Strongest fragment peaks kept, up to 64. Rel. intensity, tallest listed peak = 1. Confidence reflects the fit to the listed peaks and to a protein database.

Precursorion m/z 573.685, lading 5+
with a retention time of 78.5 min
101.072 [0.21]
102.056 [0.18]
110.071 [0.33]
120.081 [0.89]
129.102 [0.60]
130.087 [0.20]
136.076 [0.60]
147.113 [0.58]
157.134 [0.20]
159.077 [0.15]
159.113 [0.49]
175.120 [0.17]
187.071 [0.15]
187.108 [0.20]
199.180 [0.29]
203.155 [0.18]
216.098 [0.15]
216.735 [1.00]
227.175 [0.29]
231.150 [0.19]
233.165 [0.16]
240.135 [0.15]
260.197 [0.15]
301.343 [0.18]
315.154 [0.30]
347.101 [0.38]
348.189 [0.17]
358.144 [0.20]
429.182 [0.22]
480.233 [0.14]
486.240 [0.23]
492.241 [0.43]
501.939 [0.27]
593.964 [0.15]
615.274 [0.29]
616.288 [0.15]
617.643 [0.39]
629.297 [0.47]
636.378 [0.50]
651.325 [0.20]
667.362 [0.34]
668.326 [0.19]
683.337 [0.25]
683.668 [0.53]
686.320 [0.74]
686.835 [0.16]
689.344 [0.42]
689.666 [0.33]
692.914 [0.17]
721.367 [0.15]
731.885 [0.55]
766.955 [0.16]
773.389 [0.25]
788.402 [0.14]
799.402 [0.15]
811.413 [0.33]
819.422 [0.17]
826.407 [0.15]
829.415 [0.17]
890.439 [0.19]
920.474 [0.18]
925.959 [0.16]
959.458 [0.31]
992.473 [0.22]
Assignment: KEPMEALNTAQGARDFIYSLHSTER
Probability correct: 99%
Modified residues: none; Matched intensity: 43%; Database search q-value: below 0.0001; Species: Mus musculus; Neutral mass: 2863.389 Da; Residues whose order the peaks leave open: K1-M4, G12-I17, S19-L20, S22-E24
Labelled peaks: 175.12: y1 | 492.24: y4 | 629.30: y5 | 315.15: y5++ | 829.42: y7 | 992.47: y8 | 826.41: y14++ | 890.44: y15++ | 593.96: y15+++ | 925.96: y16++ | 617.64: y16+++ | 651.33: y17+++ | 689.34: y18+++ | 486.24: b4 | 615.27: b5 | 686.32: b6 | 799.40: b7 | 811.41: y7-H2O | 240.14: b2-H2O | 358.14: EPM internal | 429.18: PMEA internal | 101.07: Q immonium | 102.06: E immonium | 110.07: H immonium | 120.08: F immonium | 136.08: Y immonium

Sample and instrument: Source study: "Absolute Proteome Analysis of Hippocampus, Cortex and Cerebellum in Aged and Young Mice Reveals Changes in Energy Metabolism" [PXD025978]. The sample was sourced from Mus musculus. Sample conditions: strain: C57BL/10J; extract: SDS lysate, MED FASP LysC and trypsin digest. enzyme=trypsin. Note that the data were acquired on Q Exactive HF with HCD fragmentation.